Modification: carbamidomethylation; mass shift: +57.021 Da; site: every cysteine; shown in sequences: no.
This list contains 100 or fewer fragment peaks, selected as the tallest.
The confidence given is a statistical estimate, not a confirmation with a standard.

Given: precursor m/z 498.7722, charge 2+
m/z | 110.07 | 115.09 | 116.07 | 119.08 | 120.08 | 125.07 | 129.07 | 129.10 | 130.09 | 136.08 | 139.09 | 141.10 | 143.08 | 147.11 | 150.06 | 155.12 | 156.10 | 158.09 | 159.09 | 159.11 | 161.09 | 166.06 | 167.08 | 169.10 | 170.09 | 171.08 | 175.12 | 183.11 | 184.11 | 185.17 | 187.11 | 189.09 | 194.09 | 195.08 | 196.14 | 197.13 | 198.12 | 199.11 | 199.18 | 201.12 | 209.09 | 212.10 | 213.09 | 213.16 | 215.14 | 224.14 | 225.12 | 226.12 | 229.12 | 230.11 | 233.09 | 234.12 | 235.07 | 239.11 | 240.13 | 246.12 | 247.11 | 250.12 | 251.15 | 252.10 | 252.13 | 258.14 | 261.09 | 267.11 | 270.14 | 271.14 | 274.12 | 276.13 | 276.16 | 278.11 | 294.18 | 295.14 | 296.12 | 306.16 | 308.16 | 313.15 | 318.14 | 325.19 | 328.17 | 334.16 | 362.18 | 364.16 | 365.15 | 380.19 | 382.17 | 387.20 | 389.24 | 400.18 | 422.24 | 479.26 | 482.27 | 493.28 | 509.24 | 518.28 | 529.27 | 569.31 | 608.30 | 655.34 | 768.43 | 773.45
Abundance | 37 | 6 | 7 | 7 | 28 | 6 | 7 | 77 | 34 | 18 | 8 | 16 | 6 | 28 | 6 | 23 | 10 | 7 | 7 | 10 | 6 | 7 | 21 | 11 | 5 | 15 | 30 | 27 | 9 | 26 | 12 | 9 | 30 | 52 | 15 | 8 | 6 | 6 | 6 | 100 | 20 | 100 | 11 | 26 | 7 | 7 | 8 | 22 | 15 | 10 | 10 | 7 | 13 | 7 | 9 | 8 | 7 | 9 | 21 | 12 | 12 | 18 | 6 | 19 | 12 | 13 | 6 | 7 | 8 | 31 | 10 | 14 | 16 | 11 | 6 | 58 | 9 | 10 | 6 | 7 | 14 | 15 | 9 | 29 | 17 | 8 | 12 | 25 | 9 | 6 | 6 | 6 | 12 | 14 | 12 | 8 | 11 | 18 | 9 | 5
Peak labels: y1 +K = 147.11 | y2 +E = 276.16 | y3 +L = 389.24 | y4 +E = 518.28 | y5 +H = 655.34 | y5²⁺ = 328.17 | y6 +I = 768.43 | b2 +DI = 229.12 | b4 +IH = 479.26 | b4²⁺ = 240.13 | b5 +E = 608.30 | y1-H2O = 129.10 | y1-NH3 = 130.09 | y2-H2O = 258.14 | a2 = 201.12 | int IHE-H2O = 362.18 | int IHE = 380.19 | int IIHE = 493.28 | int HELE = 509.24 | H immonium = 110.07
Possible identities: {"DIIHELEK": 0.99}
Modifications: none
Elemental formula: C44H73N11O15
Calculated monoisotopic mass: 995.5288 Da
Precursor mass error: +1.1 ppm
Organism: Mus musculus
Observed mass: 995.530 Da
Order not fixed by the main ion series: D1-I2

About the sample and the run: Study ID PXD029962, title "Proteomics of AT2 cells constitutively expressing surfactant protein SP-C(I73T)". Sample origin: Mus musculus. Conditions of this sample: strain: C57BL/6J; material: isolated lung alveolar type 2 cells; genotype: wild type (WT/CreERT). Enzymatic digestion was performed using trypsin. MS/MS on Q Exactive HF, fragmentation by HCD.